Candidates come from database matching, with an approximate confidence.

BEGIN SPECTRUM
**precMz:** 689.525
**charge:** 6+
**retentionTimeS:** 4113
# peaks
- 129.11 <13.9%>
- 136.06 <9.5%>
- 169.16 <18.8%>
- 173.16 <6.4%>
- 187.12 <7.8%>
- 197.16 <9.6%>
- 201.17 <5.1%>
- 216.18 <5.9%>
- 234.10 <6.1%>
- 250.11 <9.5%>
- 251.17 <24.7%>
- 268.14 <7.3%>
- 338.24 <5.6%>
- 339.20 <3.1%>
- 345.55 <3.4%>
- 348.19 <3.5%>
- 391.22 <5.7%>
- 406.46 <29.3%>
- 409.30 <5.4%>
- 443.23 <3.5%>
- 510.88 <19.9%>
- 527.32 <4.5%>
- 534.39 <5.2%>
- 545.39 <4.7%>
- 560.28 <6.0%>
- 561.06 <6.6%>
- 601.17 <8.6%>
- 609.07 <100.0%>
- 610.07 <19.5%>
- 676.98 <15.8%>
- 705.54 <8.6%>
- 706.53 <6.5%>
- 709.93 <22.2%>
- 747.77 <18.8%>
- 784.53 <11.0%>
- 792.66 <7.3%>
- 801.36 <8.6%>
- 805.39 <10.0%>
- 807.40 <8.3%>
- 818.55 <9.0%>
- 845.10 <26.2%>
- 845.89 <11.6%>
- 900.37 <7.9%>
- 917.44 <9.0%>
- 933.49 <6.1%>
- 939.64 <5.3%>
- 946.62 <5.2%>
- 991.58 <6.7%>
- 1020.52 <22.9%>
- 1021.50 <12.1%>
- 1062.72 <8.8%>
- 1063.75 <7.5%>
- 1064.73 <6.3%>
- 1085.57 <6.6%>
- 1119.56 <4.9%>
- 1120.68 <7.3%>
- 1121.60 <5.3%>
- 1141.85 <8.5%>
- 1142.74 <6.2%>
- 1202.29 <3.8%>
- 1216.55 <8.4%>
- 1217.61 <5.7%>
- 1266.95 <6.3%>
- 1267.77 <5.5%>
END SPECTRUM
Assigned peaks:
129.11,y1-H2O
136.06,immonium Y
251.17,b2
338.24,b3
391.22,b4-H2O
409.30,b4
510.88,y9²⁺
545.39,b6-H2O
609.07,b12²⁺ or y11²⁺
676.98,b19³⁺
709.93,b20³⁺
747.77,b21³⁺
805.39,y7
845.10,b23³⁺
933.49,y8
991.58,b10
1020.52,y9
1021.50,y9 M+1
1120.68,b21²⁺
1202.29,b22²⁺
1216.55,y11 or b12
1266.95,b23²⁺
Candidates, best first:
  LHSAPGLDLSKPLTAEMEHVLYEPSTVPVSQDSSNVRK (0.99)
Molecular formula: C180H291N49O60S | Backbone bonds with an ion: 12 of 37 | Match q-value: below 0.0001 | From protein: Ubiquitin carboxyl-terminal hydrolase 54 (Usp54, Q8BL06) | Protein positions: 1310-1347 | Organism: Mus musculus | Observed mass: 4131.106 Da

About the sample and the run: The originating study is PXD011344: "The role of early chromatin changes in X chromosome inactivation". Sample from Mus musculus. The study examines the order of chromatin and transcription changes during X chromosome loss of activity, induced by doxycycline-driven Xist expression in female mouse embryonic stem cells. To find HDAC3 interaction partners, anti-FLAG immunoprecipitations from endogenously 3xFLAG-tagged HDAC3 cells were compared with untagged parental cells by label-free mass spectrometry, in five replicates each. Sample details: strain: TX1072 female embryonic stem cell line or derived clone; material: embryonic stem cell nuclear extract; extract: anti-FLAG immunoprecipitation, on-bead digest. Peptides were produced with trypsin as the protease. Data were collected with HCD fragmentation on Orbitrap Fusion. The fragment scans are low resolution (about ±0.5 m/z).